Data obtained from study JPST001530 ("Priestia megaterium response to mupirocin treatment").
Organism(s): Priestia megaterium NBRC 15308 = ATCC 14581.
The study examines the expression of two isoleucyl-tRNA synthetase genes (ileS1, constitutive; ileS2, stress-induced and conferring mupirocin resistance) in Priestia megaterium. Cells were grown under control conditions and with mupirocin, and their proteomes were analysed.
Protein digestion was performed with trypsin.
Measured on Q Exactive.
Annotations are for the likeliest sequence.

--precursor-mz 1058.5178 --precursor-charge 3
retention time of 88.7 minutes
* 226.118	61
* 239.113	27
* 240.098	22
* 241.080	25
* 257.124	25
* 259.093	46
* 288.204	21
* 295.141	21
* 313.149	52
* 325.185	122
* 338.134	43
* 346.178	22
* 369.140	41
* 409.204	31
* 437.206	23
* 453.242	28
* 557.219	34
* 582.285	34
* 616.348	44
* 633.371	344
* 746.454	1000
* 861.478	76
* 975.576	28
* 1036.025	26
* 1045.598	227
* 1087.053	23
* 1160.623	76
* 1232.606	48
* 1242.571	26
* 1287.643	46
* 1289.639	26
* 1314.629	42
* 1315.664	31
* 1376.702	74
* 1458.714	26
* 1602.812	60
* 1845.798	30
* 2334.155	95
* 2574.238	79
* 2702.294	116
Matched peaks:
288.204,y2 +LR
633.371,y5 +PTF
746.454,y6 +I
861.478,y7 +D
1045.598,y9 +AL
1160.623,y10 +D
1376.702,y12 +SE
2334.155,y20
259.093,b2 +EE
616.348,y5-NH3
2574.238,y22-NH3
1287.643,y22-NH3 2+
2702.294,y23-NH3
241.080,b2-H2O
338.134,b3-H2O
437.206,b4-H2O
1242.571,b10-H2O
226.118,internal-QP
257.124,internal-QQ
295.141,internal-PSQ-H2O
313.149,internal-PSQ
325.185,internal-PVQ
346.178,internal-PTF
453.242,internal-PVQQ
557.219,internal-PQSED
582.285,internal-PVQQE
Possible identities:
#1 EEPVQQEYTRPSQPQSEDALDIPTFLR | high
Monoisotopic mass: 3172.5313 Da; Explained intensity: 86%; Cleavages seen: 9 of 26; Protein match: Cell division protein FtsZ (ftsZ, A0A0B6AKV2); Residues: 353-379; Protein's organism: Priestia megaterium; Order not fixed by the main ion series: P3-E7, Y8-Q15, S16-E17, A19-L20, P23-F25, L26-R27